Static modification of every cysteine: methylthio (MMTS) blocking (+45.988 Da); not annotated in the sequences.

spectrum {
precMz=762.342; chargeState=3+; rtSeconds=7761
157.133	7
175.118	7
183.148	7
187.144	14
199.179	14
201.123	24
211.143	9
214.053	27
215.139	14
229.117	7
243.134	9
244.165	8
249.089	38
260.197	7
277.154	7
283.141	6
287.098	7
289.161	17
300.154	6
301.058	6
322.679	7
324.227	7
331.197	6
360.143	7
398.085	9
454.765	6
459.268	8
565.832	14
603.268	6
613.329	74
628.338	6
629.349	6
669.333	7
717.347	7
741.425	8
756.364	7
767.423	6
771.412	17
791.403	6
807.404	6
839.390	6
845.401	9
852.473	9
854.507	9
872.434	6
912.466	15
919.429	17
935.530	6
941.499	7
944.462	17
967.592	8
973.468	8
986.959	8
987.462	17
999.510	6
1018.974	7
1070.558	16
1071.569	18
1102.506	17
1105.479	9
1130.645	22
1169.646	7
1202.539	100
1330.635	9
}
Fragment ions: [(175.118, "y1"), (249.089, "b2"), (324.227, "int. PLL"), (398.085, "b3"), (669.333, "y5"), (756.364, "y6"), (839.390, "y14²⁺"), (912.466, "y16-CH4SO²⁺"), (919.429, "y7"), (944.462, "y16²⁺"), (1105.479, "y9"), (1202.539, "y10"), (1330.635, "y11")]
Interpretation: TM(ox)CPLLSM(ox)KPGEYSYFSPR
Chance of being right: 99%
Modifications: oxidation on M2 and oxidation on M8
Elemental formula: C100H153N23O30S4
Monoisotopic mass: 2284.0037 Da
Matched intensity: 30%
Cleavages seen: 10 of 18
Measured neutral mass: 2284.004 Da

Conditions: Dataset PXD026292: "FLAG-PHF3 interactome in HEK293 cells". The origin of the sample is Homo sapiens. The sample: strain: HEK293T; material: cells (anti-FLAG immunoprecipitate); time: 48 h after transfection; extract: glycine eluate, trypsin digest. The protease here was trypsin. Spectra were acquired by HCD fragmentation; the instrument was Q Exactive.